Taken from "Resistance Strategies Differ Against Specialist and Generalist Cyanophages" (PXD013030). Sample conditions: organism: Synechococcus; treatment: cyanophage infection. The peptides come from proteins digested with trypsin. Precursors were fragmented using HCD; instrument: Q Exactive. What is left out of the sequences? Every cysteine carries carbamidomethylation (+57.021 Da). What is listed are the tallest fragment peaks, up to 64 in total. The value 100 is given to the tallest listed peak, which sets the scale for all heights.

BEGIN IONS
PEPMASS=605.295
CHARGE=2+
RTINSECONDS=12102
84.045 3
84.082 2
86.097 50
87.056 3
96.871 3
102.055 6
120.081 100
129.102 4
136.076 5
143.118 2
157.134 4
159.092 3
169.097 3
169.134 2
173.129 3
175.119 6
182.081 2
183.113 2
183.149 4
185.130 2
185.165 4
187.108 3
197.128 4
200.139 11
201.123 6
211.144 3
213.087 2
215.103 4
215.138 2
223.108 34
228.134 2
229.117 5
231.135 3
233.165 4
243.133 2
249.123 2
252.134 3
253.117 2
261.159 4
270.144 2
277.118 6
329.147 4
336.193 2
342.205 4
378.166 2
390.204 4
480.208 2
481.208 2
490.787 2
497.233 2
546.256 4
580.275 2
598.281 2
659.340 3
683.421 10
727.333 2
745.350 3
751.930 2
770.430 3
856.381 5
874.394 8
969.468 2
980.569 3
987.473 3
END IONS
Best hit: VDNPATFELFG
Conf.: very high
PTMs: none
Elemental formula: C56H80N12O18
Theoretical neutral mass: 1208.5714 Da
Bond coverage: 7 of 10
Matched peaks: 84.045 is imm(E-H2O), 86.097 is imm(L/I), 87.056 is imm(N), 102.055 is imm(E), 120.081 is imm(F), 169.097 is internal-PA, 187.108 is a2, 215.103 is b2, 215.138 is internal-EL-CO, 223.108 is y2, 233.165 is internal-LF-CO, 243.133 is internal-EL, 249.123 is internal-TF, 252.134 is internal-PAT-H2O, 261.159 is internal-LF, 270.144 is internal-PAT, 277.118 is internal-FE, 329.147 is b3, 336.193 is y3, 378.166 is internal-TFE, 390.204 is internal-FEL, 480.208 is b5-NH3, 497.233 is b5, 546.256 is internal-PATFE, 580.275 is b6-H2O, 598.281 is b6, 659.340 is internal-PATFEL, 727.333 is b7-H2O, 745.350 is b7, 856.381 is b8-H2O, 874.394 is b8, 969.468 is b9-H2O, 987.473 is b9